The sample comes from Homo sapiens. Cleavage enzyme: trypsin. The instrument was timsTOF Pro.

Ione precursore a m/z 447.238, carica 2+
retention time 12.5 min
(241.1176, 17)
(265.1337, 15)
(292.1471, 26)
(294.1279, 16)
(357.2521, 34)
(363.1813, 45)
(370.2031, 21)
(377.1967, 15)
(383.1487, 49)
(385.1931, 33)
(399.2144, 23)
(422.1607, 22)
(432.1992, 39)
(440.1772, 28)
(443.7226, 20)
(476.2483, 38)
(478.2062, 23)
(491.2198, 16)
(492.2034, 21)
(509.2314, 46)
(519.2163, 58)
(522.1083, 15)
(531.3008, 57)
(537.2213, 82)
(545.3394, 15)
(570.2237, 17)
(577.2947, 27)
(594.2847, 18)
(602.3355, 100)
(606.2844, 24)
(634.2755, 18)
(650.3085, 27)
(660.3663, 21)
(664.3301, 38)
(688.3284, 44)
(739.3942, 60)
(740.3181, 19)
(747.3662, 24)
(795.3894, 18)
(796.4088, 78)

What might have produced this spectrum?
PGHAC(pam)PIK
ID confidence: 99%

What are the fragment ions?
{"b(3)": 292.15, "y(3)": 357.25, "b(4)": 363.18, "y(6)^2+": 370.20, "int(HAC(pam))": 383.15, "int(C(pam)PI)": 385.19, "a(5)": 509.23, "b(5)-H2O": 519.22, "y(4)": 531.30, "b(5)": 537.22, "y(5)": 602.34, "a(6)": 606.28, "b(6)": 634.28, "y(6)": 739.39, "b(7)": 747.37, "y(7)": 796.41}